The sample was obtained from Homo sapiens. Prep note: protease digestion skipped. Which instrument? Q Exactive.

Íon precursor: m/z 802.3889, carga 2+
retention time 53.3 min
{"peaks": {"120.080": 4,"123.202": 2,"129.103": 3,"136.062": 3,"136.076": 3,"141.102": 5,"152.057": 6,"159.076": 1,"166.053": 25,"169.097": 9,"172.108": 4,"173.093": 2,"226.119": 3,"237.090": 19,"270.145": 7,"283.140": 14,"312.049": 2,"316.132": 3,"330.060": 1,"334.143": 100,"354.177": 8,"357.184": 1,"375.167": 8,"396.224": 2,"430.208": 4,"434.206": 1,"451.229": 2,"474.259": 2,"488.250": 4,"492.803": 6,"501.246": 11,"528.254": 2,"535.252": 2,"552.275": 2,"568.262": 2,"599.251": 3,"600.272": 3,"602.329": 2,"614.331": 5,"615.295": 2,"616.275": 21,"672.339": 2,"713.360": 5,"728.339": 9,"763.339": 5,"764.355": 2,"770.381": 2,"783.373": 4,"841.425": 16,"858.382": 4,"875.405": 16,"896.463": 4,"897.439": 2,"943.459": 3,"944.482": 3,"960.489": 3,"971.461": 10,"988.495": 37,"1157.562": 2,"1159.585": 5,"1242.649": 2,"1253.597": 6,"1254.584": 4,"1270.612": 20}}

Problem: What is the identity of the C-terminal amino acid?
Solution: M (methionine).

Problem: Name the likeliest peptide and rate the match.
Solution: IPYNPQQFPGQPAM(ox)
Probability correct: 0.99
Could also be: none close

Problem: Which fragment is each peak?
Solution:
mz,ion
166.05,y1
237.09,y2
334.14,y3
616.28,y6
763.34,y7
488.25,b4
713.36,b6
841.43,b7
988.50,b8
1270.61,b11
173.09,y2-64
270.15,y3-64
316.13,y3-18
552.28,y6-64
599.25,y6-17
971.46,b8-17
1253.60,b11-17
960.49,a8
770.38,parent-64^2
141.10,internal PA-28
169.10,internal PA
226.12,internal PQ
283.14,internal PGQ
354.18,internal PQQ
375.17,internal PYN
430.21,internal QFPG
451.23,internal PGQPA
501.25,internal PQQF
728.34,internal PYNPQQ
120.08,imm(F)
136.08,imm(Y)

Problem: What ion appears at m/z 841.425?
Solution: m/z 841.425 is due to b7, that is, the first 7 residues (IPYNPQQ), charge 1+.

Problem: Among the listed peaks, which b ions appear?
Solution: b4, b6, b7, b8 and b11.